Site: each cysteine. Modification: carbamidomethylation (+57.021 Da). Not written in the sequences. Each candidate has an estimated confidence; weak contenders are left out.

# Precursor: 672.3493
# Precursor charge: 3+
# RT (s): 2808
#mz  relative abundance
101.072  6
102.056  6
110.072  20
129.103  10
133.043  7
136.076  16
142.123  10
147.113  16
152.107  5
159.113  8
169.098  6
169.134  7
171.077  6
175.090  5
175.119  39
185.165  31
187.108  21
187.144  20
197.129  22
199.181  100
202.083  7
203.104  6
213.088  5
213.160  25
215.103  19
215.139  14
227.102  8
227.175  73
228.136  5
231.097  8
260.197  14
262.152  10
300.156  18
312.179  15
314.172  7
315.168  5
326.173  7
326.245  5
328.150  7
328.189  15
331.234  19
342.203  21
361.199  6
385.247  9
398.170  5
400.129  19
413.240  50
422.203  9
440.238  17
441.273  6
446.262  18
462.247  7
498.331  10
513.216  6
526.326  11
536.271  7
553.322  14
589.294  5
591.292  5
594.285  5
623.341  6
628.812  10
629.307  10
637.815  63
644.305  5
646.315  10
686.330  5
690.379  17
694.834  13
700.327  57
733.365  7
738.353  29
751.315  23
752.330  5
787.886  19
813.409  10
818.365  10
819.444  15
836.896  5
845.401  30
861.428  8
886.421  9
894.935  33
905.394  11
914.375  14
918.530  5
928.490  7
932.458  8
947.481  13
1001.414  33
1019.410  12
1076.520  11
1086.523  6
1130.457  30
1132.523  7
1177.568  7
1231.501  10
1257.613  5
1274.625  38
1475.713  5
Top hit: ILVDVSNPTEQEHLQHR (secure, 99%)
Modified residues: none | Theoretical neutral mass: 2014.0232 Da | Precursor error: +1.4 ppm | Share of listed intensity explained: 52% | Backbone bonds with an ion: 14 of 16 | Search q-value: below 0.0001 | Taxon: Homo sapiens
Labelled peaks:
199.181: a2
227.175: b2
637.815: y10++
175.119: y1
1274.625: y10
894.935: y15++
185.165: internal LV-CO
845.401: y14++
738.353: y12++
213.160: internal LV
187.108: internal VS
110.072: Imm-H
787.886: y13++
215.103: internal VD
440.238: y3
690.379: y5
312.179: y2
328.189: internal LVD
553.322: y4
694.834: y11++
947.481: y7
1076.520: y8
629.307: y10-NH3++
628.812: y10-H2O++
886.421: y15-NH3++
159.113: internal VS-CO
231.097: internal TE
1177.568: y9
314.172: internal VDV
328.150: internal PTE
202.083: internal SN
101.072: Imm-Q
203.104: internal TE-CO
169.098: internal VS-H2O
441.273: b4
102.056: Imm-E
686.330: y11-NH3++
589.294: y9++
1475.713: y12
213.088: internal TE-H2O
836.896: y14-NH3++
326.245: b3
Likely interfering peptide: LTESYCETWR [z=2] - b2 215.139, y2 361.199, y3 462.247, y4 591.292, y5 751.315, y7 1001.414, y8 1130.457, y9 1231.501

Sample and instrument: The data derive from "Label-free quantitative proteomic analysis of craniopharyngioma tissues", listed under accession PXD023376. Taxonomy: Homo sapiens. Conditions of this sample: material: tumor tissue; clinical group: adamantinomatous craniopharyngioma. Cleavage enzyme: trypsin. Fragmentation was carried out by HCD, with Q Exactive Plus as the instrument.